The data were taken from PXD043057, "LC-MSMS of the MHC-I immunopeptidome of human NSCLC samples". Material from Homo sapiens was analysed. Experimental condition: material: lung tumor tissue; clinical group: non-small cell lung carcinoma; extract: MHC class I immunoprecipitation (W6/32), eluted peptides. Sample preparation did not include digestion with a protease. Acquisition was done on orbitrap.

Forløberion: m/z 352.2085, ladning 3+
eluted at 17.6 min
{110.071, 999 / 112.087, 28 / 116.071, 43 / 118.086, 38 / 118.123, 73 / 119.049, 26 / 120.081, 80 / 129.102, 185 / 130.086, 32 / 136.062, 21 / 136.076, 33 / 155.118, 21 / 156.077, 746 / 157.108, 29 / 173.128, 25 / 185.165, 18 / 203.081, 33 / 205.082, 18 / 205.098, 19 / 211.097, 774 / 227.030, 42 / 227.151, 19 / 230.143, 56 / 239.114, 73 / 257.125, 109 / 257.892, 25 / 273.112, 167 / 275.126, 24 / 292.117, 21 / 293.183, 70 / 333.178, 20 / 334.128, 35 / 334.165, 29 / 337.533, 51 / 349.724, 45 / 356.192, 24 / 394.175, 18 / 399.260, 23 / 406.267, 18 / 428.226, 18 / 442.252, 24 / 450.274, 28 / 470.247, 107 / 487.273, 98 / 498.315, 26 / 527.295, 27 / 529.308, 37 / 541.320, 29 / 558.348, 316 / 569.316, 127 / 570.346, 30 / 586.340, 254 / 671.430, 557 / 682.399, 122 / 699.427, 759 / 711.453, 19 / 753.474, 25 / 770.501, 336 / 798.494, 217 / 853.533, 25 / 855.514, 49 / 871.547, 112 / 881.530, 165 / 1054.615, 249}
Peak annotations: 156.08 y1, 257.13 y2, 356.19 y3, 157.11 b2++, 487.27 b4, 586.34 b5, 699.43 b6, 798.49 b7, 450.27 b8++, 239.11 y2-H2O, 470.25 b4-NH3, 569.32 b5-NH3, 682.40 b6-NH3, 881.53 b8-H2O, 558.35 a5, 671.43 a6, 770.50 a7, 1054.62 prec, 399.26 int. SVLV, 110.07 H immonium, 112.09 R-NH3 immonium
Peptide call: RRSSVLVTH (confidence 0.99)
Calculated mass: 1053.6043 Da | Share of listed intensity explained: 68% | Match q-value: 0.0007 | Species: Homo sapiens | Measured neutral mass: 1053.604 Da | Residues the ladder does not order: none